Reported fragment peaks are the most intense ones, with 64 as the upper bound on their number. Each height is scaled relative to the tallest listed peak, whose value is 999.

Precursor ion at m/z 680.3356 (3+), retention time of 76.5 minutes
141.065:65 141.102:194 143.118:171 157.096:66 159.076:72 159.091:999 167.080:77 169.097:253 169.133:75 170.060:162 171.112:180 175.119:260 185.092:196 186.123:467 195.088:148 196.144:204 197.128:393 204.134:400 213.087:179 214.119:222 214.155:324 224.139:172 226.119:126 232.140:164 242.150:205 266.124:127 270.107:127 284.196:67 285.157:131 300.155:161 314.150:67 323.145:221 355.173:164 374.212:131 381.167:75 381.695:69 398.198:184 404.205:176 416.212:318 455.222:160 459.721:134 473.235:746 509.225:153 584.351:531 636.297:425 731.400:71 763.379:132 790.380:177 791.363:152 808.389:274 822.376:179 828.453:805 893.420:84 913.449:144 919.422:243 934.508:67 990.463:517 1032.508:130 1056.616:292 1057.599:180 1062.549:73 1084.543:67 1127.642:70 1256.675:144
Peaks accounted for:
204.134	y(2)
416.212	y(4)
473.235	y(5)
636.297	y(6)
822.376	y(7)
893.420	y(8)
990.463	y(9)
242.150	b(2)
808.389	b(6)
186.123	y(2)-H2O
398.198	y(4)-H2O
455.222	y(5)-H2O
224.139	b(2)-H2O
790.380	b(6)-H2O
791.363	b(6)-NH3
919.422	b(7)-NH3
459.721	b(7)-H2O^2+
1032.508	b(8)-NH3
214.155	a(2)
141.102	internal-PA-CO
169.097	internal-PA
185.092	internal-PD-CO
195.088	internal-GH
213.087	internal-PD
266.124	internal-HQ
270.107	internal-GPD
323.145	internal-GHQ
355.173	internal-PAW
381.167	internal-WGH
509.225	internal-WGHQ
159.091	W immonium
Assignment: QLWWGHQIPAWYGPDGK
How sure: secure
Modifications: none | Molecular formula: C99H131N25O23 | Theoretical neutral mass: 2037.9850 Da | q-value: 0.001 | Order not fixed by the main ion series: Q1-L2, W3-H6, Q7-I8, P14-D15, G16-K17

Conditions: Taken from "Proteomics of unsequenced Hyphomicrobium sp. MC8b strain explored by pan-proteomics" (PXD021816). The sample was prepared from Hyphomicrobium sp. MC8b. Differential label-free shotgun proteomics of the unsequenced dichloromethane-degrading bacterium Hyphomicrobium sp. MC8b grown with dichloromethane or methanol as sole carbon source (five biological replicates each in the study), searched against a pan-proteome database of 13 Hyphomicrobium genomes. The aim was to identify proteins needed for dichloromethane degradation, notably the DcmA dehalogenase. Recorded for this sample: strain: MC8b; material: cells; medium: mineral minimal medium; time: exponential phase; genome: PRJEB40967. Protease: trypsin. Data acquired on Q Exactive HF.